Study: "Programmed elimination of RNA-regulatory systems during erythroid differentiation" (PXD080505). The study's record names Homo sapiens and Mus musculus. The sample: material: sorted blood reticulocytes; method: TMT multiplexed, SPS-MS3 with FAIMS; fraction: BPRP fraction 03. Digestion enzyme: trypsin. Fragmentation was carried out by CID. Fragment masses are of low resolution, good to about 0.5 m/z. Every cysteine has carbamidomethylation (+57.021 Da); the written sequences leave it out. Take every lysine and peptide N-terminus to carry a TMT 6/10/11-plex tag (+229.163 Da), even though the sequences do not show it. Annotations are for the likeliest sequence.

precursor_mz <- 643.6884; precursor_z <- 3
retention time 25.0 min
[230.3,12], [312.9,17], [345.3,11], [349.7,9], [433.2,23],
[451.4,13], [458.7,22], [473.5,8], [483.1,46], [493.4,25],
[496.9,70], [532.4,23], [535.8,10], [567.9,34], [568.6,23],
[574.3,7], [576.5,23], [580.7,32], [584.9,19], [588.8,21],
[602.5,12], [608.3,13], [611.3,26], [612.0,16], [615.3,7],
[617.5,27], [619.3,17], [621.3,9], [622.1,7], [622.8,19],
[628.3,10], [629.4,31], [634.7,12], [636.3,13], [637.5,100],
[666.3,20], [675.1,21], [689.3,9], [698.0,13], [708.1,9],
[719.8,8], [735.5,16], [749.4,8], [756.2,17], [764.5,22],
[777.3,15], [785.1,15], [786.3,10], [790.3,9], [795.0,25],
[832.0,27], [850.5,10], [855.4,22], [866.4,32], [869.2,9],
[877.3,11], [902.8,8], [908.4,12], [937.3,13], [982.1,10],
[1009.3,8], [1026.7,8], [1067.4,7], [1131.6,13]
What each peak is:
- y2, 433.2
- b7(2+), 496.9
- b8(2+), 532.4
- b9(2+), 567.9
- b10(2+), 611.3
- b4, 619.3
- prec-H2O(3+), 637.5
- b11-H2O(2+), 666.3
- b6, 855.4
- y6, 866.4
Matches:
* FGQGVHHAASQFGK [99%]
Source protein: Suprabasin (SBSN, Q6UWP8)
Position in protein: 350-363
Organism: Homo sapiens
Observed mass: 1928.043 Da
Stretches of unproven order: F1-G4, V5-H6, Q11-F12, G13-K14